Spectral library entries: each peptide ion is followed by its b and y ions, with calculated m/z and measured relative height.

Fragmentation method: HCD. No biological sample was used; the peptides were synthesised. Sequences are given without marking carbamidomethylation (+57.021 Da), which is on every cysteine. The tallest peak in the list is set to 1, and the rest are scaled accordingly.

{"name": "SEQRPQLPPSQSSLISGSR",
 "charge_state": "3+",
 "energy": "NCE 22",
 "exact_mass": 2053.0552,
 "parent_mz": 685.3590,
 "Mz": [217.08, 319.17, 406.20, 420.22, 468.75, 501.24, 517.27, 519.29, 560.79, 608.32, 624.82, 632.37, 668.34, 711.85, 719.40, 726.35, 768.39, 777.42, 806.44, 824.94, 839.44, 855.47, 919.50, 934.50, 1021.53, 1118.58, 1120.57, 1215.63],
 "I": [0.02, 0.05, 0.09, 0.14, 0.20, 0.05, 0.05, 0.14, 0.05, 1.00, 0.07, 0.07, 0.07, 0.05, 0.09, 0.05, 0.07, 0.05, 0.18, 0.05, 0.61, 0.02, 0.05, 0.05, 0.02, 0.11, 0.05, 0.09],
 "ion": ["b2", "y3", "y4", "b7++", "b8++", "b4", "b9++", "y5", "b10++", "y12++", "b11++", "y6", "b12++", "b13++", "y7", "b6", "b14++", "y15++", "y8", "b15++", "b7", "y16++", "y17++", "y9", "y10", "y11", "b10", "y12"]}

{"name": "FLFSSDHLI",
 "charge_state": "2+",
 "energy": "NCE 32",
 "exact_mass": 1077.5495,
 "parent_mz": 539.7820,
 "Mz": [132.10, 245.19, 261.16, 382.24, 408.23, 409.71, 495.26, 497.27, 584.30, 671.34, 818.40, 834.38, 931.49],
 "I": [0.02, 0.03, 0.53, 0.18, 0.02, 0.02, 0.01, 0.06, 0.15, 0.44, 1.00, 0.02, 0.14],
 "ion": ["y1", "y2", "b2", "y3", "b3", "y7++", "b4", "y4", "y5", "y6", "y7", "b7", "y8"]}

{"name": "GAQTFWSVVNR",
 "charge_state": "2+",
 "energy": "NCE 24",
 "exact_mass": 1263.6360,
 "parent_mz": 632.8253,
 "Mz": [129.07, 175.12, 257.12, 289.16, 358.17, 380.71, 388.23, 487.30, 505.24, 568.80, 574.33, 691.32, 760.41, 778.35, 907.48, 1008.53, 1136.58],
 "I": [0.08, 0.04, 0.15, 0.11, 0.19, 0.02, 0.17, 0.11, 0.15, 0.13, 0.49, 0.09, 1.00, 0.03, 0.40, 0.44, 0.01],
 "ion": ["b2", "y1", "b3", "y2", "b4", "y6++", "y3", "y4", "b5", "y9++", "y5", "b6", "y6", "b7", "y7", "y8", "y9"]}

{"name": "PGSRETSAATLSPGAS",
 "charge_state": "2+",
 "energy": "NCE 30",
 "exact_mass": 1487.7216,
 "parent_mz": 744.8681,
 "Mz": [155.08, 177.09, 234.11, 331.16, 429.21, 479.73, 527.26, 579.79, 656.83, 692.35, 715.34, 1158.57],
 "I": [0.13, 0.03, 0.03, 1.00, 0.02, 0.01, 0.02, 0.04, 0.01, 0.02, 0.01, 0.62],
 "ion": ["b2", "y2", "y3", "y4", "b9++", "b10++", "b5", "b12++", "b14++", "b15++", "b7", "b12"]}

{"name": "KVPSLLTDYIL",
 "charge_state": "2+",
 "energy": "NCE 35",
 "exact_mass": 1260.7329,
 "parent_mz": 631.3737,
 "Mz": [132.10, 228.17, 245.19, 319.72, 325.22, 370.24, 408.25, 412.26, 427.75, 509.28, 525.34, 565.83, 638.42, 739.47, 854.50, 1017.56, 1130.65],
 "I": [0.40, 0.16, 0.25, 0.06, 0.02, 0.03, 0.01, 0.04, 0.03, 0.03, 0.16, 0.02, 0.13, 0.06, 1.00, 0.83, 0.11],
 "ion": ["y1", "b2", "y2", "b6++", "b3", "b7++", "y3", "b4", "b8++", "b9++", "b5", "b10++", "b6", "b7", "b8", "b9", "b10"]}

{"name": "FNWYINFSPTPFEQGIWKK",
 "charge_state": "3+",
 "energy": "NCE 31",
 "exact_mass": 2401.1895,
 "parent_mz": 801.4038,
 "Mz": [147.11, 262.12, 275.21, 448.20, 461.29, 566.81, 611.26, 631.39, 665.86, 709.38, 724.35, 759.45, 782.91, 838.39, 839.93, 888.49, 896.48, 978.01, 1035.56, 1071.05, 1132.61, 1233.66, 1330.72, 1417.75, 1564.82, 1678.86],
 "I": [0.10, 1.00, 0.07, 0.35, 0.17, 0.34, 0.09, 0.10, 0.27, 0.29, 0.07, 0.10, 0.10, 0.03, 0.23, 0.14, 0.24, 0.12, 0.09, 0.09, 0.59, 0.08, 0.60, 0.23, 0.06, 0.04],
 "ion": ["y1", "b2", "y2", "b3", "y3", "y9++", "b4", "y5", "y11++", "y12++", "b5", "y6", "y13++", "b6", "y14++", "y7", "y15++", "y16++", "y8", "y17++", "y9", "y10", "y11", "y12", "y13", "y14"]}

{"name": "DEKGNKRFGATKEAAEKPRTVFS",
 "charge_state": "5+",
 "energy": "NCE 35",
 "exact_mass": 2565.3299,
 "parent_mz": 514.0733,
 "Mz": [106.05, 245.08, 253.12, 353.70, 373.17, 414.72, 417.75, 444.91, 487.92, 488.25, 511.60, 512.28, 517.79, 531.29, 535.28, 552.28, 553.30, 578.29, 580.31, 602.81, 609.34, 617.82, 620.99, 666.85, 681.87, 706.39, 731.38, 732.40, 739.06, 766.89, 772.08, 802.41, 834.48, 866.93],
 "I": [1.00, 0.12, 0.23, 0.02, 0.01, 0.02, 0.02, 0.04, 0.06, 0.13, 0.05, 0.04, 0.03, 0.03, 0.08, 0.07, 0.09, 0.04, 0.09, 0.10, 0.21, 0.05, 0.03, 0.09, 0.01, 0.14, 0.06, 0.02, 0.04, 0.03, 0.07, 0.01, 0.01, 0.03],
 "ion": ["y1", "b2", "y2", "y6++", "b3", "b7++", "y7++", "b12+++", "b13+++", "b8++", "b14+++", "y14+++", "y9++", "y15+++", "b15+++", "b10++", "y10++", "b16+++", "y16+++", "b11++", "y5", "y11++", "b17+++", "b12++", "y12++", "y6", "b13++", "y13++", "b20+++", "b14++", "b21+++", "b15++", "y7", "b16++"]}

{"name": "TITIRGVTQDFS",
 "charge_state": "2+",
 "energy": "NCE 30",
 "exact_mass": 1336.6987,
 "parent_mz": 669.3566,
 "Mz": [106.05, 215.14, 253.12, 316.19, 368.15, 485.79, 496.20, 543.30, 585.37, 597.25, 642.39, 741.46, 842.51, 909.44, 970.57, 1022.53, 1085.59, 1123.57],
 "I": [0.05, 0.48, 0.26, 0.11, 0.03, 0.02, 0.02, 0.08, 0.13, 0.04, 0.04, 0.37, 0.22, 0.10, 0.26, 0.13, 1.00, 0.52],
 "ion": ["y1", "b2", "y2", "b3", "y3", "b9++", "y4", "b10++", "b5", "y5", "b6", "b7", "b8", "y8", "b9", "y9", "b10", "y10"]}

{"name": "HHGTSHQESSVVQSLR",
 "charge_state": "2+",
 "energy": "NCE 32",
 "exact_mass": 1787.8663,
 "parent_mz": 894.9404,
 "Mz": [175.12, 275.13, 332.15, 375.24, 503.29, 520.23, 544.73, 594.26, 602.36, 635.33, 643.80, 657.29, 701.43, 729.37, 757.88, 785.34, 788.46, 826.41, 875.49, 914.39, 1004.54, 1132.60, 1187.52, 1269.65, 1286.59, 1356.69, 1414.65, 1457.73, 1514.76, 1651.81],
 "I": [0.14, 1.00, 0.03, 0.07, 0.07, 0.06, 0.03, 0.04, 0.06, 0.07, 0.02, 0.03, 0.04, 0.04, 0.21, 0.05, 0.05, 0.91, 0.21, 0.03, 0.24, 0.28, 0.03, 0.13, 0.03, 0.19, 0.02, 0.14, 0.76, 0.04],
 "ion": ["y1", "b2", "b3", "y3", "y4", "b5", "b10++", "b11++", "y5", "y11++", "b12++", "b6", "y6", "y13++", "y14++", "b7", "y7", "y15++", "y8", "b8", "y9", "y10", "b11", "y11", "b12", "y12", "b13", "y13", "y14", "y15"]}

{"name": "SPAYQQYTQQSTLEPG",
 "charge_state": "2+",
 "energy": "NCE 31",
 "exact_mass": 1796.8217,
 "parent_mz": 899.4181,
 "Mz": [173.09, 185.09, 256.13, 302.13, 419.19, 547.25, 675.31, 838.37, 939.42, 1067.48, 1195.54],
 "I": [1.00, 0.03, 0.05, 0.04, 0.03, 0.07, 0.10, 0.12, 0.06, 0.09, 0.03],
 "ion": ["y2", "b2", "b3", "y3", "b4", "b5", "b6", "b7", "b8", "b9", "b10"]}